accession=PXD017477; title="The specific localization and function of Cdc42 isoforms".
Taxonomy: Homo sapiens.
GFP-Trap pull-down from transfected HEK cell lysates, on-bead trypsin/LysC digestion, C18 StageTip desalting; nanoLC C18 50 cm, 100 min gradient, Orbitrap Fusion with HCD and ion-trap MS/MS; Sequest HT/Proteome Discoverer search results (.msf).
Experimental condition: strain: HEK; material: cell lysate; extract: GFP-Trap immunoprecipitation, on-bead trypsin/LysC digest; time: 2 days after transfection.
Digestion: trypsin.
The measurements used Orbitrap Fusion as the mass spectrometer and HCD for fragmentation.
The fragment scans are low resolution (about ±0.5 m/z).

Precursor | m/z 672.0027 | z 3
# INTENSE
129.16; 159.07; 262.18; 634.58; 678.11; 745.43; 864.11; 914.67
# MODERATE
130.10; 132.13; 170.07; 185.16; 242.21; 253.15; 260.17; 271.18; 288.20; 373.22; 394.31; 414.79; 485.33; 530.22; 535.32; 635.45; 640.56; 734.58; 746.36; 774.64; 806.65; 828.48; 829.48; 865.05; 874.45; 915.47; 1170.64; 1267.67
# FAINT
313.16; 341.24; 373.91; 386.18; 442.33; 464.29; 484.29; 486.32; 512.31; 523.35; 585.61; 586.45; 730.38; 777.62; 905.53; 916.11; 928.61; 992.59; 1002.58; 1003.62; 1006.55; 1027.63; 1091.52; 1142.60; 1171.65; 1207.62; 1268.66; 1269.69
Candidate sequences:
1. WTDGSLSPPAKEPLASDSR (0.99)
Modifications: none | Molecular formula: C87H136N24O31 | Calculated mass: 2012.9803 Da | Precursor mass error: +2.9 ppm | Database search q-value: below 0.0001 | Source protein: Rho guanine nucleotide exchange factor 11 (ARHGEF11, O15085) | Position in protein: 1474-1492 | Protein's organism: Homo sapiens | Measured neutral mass: 2012.986 Da
Ions assigned:
159.07 → imm W
260.17 → a2
262.18 → y2
288.20 → b2
373.22 → y7^2
386.18 → b3-NH3
442.33 → b4-H2O
464.29 → y4
535.32 → y5
634.58 → y12^2
678.11 → y13^2
730.38 → b7-NH3
734.58 → y14^2
745.43 → y7
746.36 → y7 M+1
806.65 → y16^2
864.11 → y17^2
874.45 → y8
905.53 → y18-H2O^2
914.67 → y18^2
1002.58 → y9
1003.62 → y9 M+1
1170.64 → y11
1171.65 → y11 M+1
1267.67 → y12
1268.66 → y12 M+1